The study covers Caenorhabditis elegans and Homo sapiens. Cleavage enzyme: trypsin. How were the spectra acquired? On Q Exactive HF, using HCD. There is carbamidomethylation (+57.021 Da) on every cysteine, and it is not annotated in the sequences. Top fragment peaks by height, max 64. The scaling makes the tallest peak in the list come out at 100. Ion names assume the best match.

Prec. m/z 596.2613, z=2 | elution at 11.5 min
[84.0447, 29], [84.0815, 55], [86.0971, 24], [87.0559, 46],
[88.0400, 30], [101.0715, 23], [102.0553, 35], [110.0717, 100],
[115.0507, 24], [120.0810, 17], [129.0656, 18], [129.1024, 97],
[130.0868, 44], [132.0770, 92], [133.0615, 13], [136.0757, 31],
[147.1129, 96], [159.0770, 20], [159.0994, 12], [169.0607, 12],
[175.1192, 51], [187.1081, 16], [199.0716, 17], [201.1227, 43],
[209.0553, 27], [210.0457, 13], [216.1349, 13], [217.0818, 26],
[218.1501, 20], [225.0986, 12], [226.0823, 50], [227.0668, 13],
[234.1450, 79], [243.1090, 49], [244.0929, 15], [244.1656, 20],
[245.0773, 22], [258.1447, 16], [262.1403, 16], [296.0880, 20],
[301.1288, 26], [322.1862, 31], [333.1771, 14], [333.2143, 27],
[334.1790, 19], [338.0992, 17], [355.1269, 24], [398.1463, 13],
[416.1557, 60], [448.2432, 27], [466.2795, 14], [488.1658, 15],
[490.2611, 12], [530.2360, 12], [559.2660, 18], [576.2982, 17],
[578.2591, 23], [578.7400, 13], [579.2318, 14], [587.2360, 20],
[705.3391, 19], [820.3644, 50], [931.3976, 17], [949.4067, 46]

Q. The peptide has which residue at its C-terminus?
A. Lysine (K).

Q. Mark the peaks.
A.
y1 147.11
y2 234.15
y3 333.21
y4 448.24
y5 576.30
y6 705.34
y7 820.36
y8 949.41
b2 243.11
y1-H2O 129.10
y1-NH3 130.09
y2-H2O 216.13
y5-NH3 559.27
y8-H2O 931.40
y9-H2O²⁺ 530.24
b2-H2O 225.10
b2-NH3 226.08
b3-NH3 355.13
a1 87.06
internal DEQD 488.17
E-H2O immonium 84.04
K-NH3 immonium 84.08
D immonium 88.04
Q immonium 101.07
E immonium 102.06

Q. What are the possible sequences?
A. NQEDEQDVSK (secure)